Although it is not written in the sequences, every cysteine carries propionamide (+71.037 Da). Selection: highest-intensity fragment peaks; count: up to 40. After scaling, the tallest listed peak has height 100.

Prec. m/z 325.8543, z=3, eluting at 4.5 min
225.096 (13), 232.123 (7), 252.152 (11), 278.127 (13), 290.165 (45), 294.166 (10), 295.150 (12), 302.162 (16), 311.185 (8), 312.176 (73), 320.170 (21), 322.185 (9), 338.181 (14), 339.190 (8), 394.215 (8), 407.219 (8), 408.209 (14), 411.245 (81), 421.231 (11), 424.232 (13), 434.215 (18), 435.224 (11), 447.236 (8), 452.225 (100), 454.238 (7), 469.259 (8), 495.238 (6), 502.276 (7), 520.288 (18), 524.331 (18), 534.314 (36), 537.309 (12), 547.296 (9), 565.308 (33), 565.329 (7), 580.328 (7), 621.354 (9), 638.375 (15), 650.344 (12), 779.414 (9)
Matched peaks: b2 (225.096), y2-H2O (294.166), y2-NH3 (295.150), y2 (312.176), b3-H2O (320.170), b3 (338.181), y3-NH3 (394.215), y3 (411.245), a4 (424.232), b4-H2O (434.215), b4 (452.225), y4 (524.331), a5 (537.309), b5-H2O (547.296), b5 (565.308), y5-NH3 (621.354), y5 (638.375)
Proposed sequence: HSLNIVHR
Confidence: 99%
Modified residues: none
Elemental formula: C42H70N16O11
Monoisotopic mass: 974.5410 Da
Mass error: +0.1 ppm
Matched intensity: 62%
Bond coverage: 5 of 7
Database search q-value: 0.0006
Precursor neutral mass: 974.541 Da

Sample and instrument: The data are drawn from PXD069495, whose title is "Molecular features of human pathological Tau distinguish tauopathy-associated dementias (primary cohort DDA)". Organism: Homo sapiens. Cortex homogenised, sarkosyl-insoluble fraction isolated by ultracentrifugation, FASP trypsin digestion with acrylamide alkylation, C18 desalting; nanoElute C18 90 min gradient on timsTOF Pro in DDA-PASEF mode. Conditions of this sample: material: cerebral cortex; clinical group: chronic traumatic encephalopathy; extract: sarkosyl-insoluble fraction. Proteolysis: trypsin. The peptides were measured on timsTOF Pro.